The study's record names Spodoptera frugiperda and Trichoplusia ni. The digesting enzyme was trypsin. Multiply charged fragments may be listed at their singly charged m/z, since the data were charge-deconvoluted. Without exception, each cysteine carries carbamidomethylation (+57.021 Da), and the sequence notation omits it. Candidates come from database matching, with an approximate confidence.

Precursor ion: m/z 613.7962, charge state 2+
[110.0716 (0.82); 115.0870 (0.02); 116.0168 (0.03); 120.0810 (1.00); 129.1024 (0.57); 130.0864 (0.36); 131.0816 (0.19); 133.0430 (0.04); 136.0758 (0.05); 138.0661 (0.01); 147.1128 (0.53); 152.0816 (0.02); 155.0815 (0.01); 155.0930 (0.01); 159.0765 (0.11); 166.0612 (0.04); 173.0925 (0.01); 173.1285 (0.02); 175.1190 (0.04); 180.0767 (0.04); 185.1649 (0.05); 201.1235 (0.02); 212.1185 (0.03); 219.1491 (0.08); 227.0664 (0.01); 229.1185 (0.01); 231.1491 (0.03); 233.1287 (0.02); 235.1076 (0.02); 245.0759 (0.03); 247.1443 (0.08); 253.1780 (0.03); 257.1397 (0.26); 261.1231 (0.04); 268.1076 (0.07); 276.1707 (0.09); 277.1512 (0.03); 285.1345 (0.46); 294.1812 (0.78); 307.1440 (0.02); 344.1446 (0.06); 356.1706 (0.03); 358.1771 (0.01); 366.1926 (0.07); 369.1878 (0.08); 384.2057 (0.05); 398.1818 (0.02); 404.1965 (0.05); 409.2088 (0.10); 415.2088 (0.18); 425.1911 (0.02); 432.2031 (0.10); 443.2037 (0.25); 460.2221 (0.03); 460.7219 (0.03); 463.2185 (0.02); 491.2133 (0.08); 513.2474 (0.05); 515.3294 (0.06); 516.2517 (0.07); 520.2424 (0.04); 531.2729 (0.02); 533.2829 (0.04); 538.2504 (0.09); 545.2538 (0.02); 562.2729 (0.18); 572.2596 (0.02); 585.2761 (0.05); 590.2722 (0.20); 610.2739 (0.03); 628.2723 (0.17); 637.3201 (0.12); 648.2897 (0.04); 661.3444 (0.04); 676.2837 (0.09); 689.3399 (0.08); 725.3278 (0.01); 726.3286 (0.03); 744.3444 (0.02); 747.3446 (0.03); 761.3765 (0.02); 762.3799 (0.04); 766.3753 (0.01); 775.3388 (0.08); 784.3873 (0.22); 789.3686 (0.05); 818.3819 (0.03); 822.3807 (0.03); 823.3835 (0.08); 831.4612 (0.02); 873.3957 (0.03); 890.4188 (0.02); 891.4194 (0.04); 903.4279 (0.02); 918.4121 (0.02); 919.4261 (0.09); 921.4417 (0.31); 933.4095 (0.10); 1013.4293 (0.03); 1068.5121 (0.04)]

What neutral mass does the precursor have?
Take the m/z, subtract 1.00728, multiply what remains by 2, and you get 1225.578 Da.

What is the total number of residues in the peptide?
10 residues long.

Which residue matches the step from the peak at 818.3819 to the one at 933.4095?
Peak-to-peak difference 115.0276; matches aspartate (D), residue mass 115.0269.

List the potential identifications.
SAFHFVEDFK
Assignment confidence: very strong
Alternatives: none

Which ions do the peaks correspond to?
110.0716 [imm H], 120.0810 [imm F], 129.1024 [y1-H2O], 130.0864 [y1-NH3], 131.0816 [a2], 147.1128 [y1], 159.0765 [b2], 201.1235 [internal-VE-CO], 219.1491 [internal-FV-CO], 227.0664 [internal-ED-H2O], 229.1185 [internal-VE], 245.0759 [internal-ED], 247.1443 [internal-FV], 257.1397 [internal-FH-CO], 276.1707 [y2-H2O], 277.1512 [y2-NH3], 285.1345 [internal-FH], 294.1812 [y2], 344.1446 [internal-VED], 356.1706 [internal-AFH], 384.2057 [internal-HFV], 409.2088 [y3], 415.2088 [a4], 425.1911 [b4-H2O], 432.2031 [internal-FHF], 443.2037 [b4], 491.2133 [internal-FVED], 513.2474 [internal-HFVE], 520.2424 [y4-H2O], 531.2729 [internal-FHFV], 538.2504 [y4], 562.2729 [a5], 572.2596 [b5-H2O], 590.2722 [b5], 637.3201 [y5], 661.3444 [a6], 689.3399 [b6], 766.3753 [y6-H2O], 784.3873 [y6], 818.3819 [b7], 903.4279 [y7-H2O], 921.4417 [y7], 933.4095 [b8], 1068.5121 [y8]

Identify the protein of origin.
SFRICE_003559 (SFRICE_003559, A0A2H1VRT1, Spodoptera frugiperda), residues 74 to 83 (shared; other genes: 1).

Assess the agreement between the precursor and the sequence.
Calculated m/z 613.7957 implies an error of +0.9 ppm.

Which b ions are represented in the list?
b2, b4, b5, b6, b7 and b8.